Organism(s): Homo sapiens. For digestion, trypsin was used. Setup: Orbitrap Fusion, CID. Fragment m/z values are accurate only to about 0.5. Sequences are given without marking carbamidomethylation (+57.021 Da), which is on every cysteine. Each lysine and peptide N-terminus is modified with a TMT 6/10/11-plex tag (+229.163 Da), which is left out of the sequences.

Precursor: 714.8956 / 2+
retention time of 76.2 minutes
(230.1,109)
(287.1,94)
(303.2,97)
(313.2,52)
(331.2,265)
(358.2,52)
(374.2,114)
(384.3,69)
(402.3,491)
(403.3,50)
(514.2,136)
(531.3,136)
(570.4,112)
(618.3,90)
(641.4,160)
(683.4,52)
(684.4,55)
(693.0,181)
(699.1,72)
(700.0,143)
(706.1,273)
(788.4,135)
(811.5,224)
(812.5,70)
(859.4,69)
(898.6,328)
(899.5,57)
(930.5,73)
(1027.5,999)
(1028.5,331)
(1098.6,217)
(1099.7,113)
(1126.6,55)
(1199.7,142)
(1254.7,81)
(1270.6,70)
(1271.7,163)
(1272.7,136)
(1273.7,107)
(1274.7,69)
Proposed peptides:
1. TAPAAAVSPMQR 99%
Elemental formula: C58[13C]4H106N17[15N]O18S | Precursor mass error: +0.6 ppm | Matched intensity: 77% | Backbone bonds with an ion: 9 of 11 | Precursor neutral mass: 1427.777 Da
What each peak is:
303.2  y2 or a1
331.2  b1
374.2  a2
384.3  b2-H2O
402.3  b2
403.3  b2 isotope
514.2  y10 2+ or y4-NH3
531.3  y4
570.4  b4
618.3  y5
641.4  b5
684.4  a6
706.1  precursor-H2O 2+
788.4  y7
811.5  b7
812.5  b7 isotope
859.4  y8
898.6  b8
899.5  b8 isotope
930.5  y9
1027.5  y10
1028.5  y10 isotope
1098.6  y11
1099.7  y11 isotope
1126.6  b10
1254.7  b11